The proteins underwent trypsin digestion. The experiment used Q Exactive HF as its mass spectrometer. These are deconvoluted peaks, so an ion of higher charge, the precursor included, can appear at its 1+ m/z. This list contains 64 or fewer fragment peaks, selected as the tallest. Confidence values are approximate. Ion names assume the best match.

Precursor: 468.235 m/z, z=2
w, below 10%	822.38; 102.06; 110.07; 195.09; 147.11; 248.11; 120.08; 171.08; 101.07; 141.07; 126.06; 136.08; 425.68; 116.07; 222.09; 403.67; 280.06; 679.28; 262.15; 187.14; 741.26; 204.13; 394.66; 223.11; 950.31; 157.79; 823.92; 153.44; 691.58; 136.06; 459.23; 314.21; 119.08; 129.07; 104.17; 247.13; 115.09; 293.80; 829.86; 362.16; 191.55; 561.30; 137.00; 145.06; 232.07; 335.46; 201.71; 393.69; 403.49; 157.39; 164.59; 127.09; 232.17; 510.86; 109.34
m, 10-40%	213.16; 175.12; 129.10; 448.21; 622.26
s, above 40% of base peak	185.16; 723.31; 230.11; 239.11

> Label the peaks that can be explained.
175.12,y(1) +R
448.21,y(4) +GTD
622.26,y(5) +C[Propionamide]
723.31,y(6) +T
362.16,y(6)^2+
822.38,y(7) +V
213.16,b(2) +IV
314.21,b(3) +T
185.16,a(2)
459.23,precursor-H2O^2+
232.07,internal C[Propionamide]G

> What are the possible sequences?
IVTC[Propionamide]GTDR (prob. 0.90)

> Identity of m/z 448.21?
m/z 448.21 represents y(4), namely the last 4 residues (GTDR), charge 1+.

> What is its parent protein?
Actin-related protein 2/3 complex subunit 1B (Arpc1b, Q9WV32), residues 67 to 74.